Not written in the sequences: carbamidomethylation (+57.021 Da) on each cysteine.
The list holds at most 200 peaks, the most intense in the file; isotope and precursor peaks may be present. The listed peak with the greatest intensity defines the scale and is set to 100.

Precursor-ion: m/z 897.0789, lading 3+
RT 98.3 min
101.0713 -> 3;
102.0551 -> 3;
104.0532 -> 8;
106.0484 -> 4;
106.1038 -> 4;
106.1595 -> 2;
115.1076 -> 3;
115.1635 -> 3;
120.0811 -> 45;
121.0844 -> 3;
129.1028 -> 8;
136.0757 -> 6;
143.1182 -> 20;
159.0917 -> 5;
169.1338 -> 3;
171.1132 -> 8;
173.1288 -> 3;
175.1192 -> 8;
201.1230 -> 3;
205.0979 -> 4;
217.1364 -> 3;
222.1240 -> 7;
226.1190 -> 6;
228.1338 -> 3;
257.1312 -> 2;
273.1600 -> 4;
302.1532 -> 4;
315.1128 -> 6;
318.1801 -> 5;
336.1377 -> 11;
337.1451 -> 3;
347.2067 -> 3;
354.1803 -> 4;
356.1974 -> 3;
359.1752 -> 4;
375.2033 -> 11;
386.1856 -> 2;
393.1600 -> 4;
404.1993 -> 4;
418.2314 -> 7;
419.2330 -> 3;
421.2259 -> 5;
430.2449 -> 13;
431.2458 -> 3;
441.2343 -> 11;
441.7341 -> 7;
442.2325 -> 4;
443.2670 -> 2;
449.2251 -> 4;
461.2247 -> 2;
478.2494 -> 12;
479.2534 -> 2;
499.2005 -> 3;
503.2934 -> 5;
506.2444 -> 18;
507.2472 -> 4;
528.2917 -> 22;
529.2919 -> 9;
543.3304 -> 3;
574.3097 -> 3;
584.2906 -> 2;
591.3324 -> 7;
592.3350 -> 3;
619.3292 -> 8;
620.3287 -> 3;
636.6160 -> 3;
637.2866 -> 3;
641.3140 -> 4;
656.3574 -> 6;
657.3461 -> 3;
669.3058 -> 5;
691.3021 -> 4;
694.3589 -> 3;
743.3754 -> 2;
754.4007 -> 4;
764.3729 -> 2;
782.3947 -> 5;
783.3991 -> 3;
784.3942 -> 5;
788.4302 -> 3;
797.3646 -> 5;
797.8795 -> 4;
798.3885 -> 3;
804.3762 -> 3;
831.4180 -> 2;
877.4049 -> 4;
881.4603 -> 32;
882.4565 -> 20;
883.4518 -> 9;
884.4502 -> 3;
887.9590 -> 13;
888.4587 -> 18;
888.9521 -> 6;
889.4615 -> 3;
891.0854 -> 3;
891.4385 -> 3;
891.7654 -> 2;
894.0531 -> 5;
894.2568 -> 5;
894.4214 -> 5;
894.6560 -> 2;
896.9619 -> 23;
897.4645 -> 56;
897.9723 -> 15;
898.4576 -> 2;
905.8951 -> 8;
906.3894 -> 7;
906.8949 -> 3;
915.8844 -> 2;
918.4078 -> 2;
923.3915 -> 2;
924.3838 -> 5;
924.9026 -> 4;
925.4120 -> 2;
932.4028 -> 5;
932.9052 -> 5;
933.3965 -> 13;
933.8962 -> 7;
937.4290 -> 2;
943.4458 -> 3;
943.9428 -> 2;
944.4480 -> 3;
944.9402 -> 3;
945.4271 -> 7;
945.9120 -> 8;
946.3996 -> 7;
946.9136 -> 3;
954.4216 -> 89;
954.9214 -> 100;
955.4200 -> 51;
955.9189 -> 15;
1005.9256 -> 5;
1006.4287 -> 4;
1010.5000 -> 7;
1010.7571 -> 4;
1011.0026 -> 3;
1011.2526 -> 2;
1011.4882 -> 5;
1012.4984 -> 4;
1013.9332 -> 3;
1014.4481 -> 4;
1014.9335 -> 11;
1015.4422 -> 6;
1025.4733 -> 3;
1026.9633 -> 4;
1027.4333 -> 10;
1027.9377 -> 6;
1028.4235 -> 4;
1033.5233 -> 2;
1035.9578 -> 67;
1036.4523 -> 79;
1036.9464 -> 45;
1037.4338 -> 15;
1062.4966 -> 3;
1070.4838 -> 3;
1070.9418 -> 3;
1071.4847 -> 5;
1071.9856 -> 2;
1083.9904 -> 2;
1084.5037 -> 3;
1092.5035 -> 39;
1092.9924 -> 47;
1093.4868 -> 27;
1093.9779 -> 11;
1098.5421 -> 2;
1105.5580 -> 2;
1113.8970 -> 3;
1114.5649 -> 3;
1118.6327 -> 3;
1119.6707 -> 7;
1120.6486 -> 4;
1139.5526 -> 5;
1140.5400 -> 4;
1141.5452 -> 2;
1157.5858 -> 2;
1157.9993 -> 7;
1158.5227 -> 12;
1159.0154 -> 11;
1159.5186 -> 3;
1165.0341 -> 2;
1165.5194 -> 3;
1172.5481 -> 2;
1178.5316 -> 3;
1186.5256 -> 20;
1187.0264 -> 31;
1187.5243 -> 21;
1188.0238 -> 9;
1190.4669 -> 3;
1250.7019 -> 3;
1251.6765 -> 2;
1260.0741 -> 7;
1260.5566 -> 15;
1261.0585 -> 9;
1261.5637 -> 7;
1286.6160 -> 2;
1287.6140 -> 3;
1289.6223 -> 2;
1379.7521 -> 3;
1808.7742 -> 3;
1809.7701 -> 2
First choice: GIFGMIYPGCPSTFEEPQQPQQR, carrying a sodium ion in place of a proton (+21.982 Da) at an undetermined site (prob. 90%)
Neutral mass: 2688.215 Da
Fragment ions: 101.0713 [imm Q]; 102.0551 [imm E]; 104.0532 [imm M]; 120.0811 [imm F]; 121.0844 [imm F M+1]; 136.0757 [imm Y]; 143.1182 [a2]; 171.1132 [b2]; 175.1192 [y1]; 205.0979 [int(FG)]; 226.1190 [int(PQ)]; 302.1532 [int(GMI)]; 315.1128 [int(PGC)]; 318.1801 [b3]; 336.1377 [int(FGM)]; 347.2067 [a4]; 354.1803 [int(PQQ)]; 375.2033 [b4]; 441.2343 [y7++]; 441.7341 [y7++ M+1]; 442.2325 [y7++ M+2]; 449.2251 [int(IFGM)]; 478.2494 [a5]; 479.2534 [a5 M+1]; 499.2005 [int(PGCPS)]; 506.2444 [b5]; 507.2472 [b5 M+1]; 528.2917 [y4]; 529.2919 [y4 M+1]; 591.3324 [a6]; 592.3350 [a6 M+1]; 619.3292 [b6]; 620.3287 [b6 M+1]; 656.3574 [y5]; 754.4007 [a7]; 764.3729 [b7-H2O]; 782.3947 [b7]; 783.3991 [b7 M+1]; 784.3942 [y6]; 797.3646 [y13++]; 881.4603 [y7]; 882.4565 [y7 M+1]; 883.4518 [y7 M+2]; 884.4502 [y7 M+3]; 891.0854 [precursor-H2O+++]; 905.8951 [y15++]; 906.3894 [y15++ M+1]; 906.8949 [y15++ M+2]; 945.4271 [y16-H2O++]; 945.9120 [y16-NH3++]; 954.4216 [y16++]; 954.9214 [y16++ M+1]; 955.4200 [y16++ M+2]; 955.9189 [y16++ M+3]; 1010.5000 [y8]; 1026.9633 [y17-H2O++]; 1027.4333 [y17-NH3++]; 1027.9377 [y17-NH3++ M+1]; 1035.9578 [y17++]; 1036.4523 [y17++ M+1]; 1036.9464 [y17++ M+2]; 1083.9904 [y18-NH3++]; 1092.5035 [y18++]; 1157.9993 [y19++]; 1186.5256 [y20++]; 1187.0264 [y20++ M+1]; 1187.5243 [y20++ M+2]; 1188.0238 [y20++ M+3]; 1260.0741 [y21++]; 1808.7742 [b16]; 1809.7701 [b16 M+1]

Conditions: Experimental condition: material: tempeh; extract: SDS lysate, S-Trap tryptic peptides. The enzyme used for digestion was trypsin. Instrument: Orbitrap Exploris 480, HCD.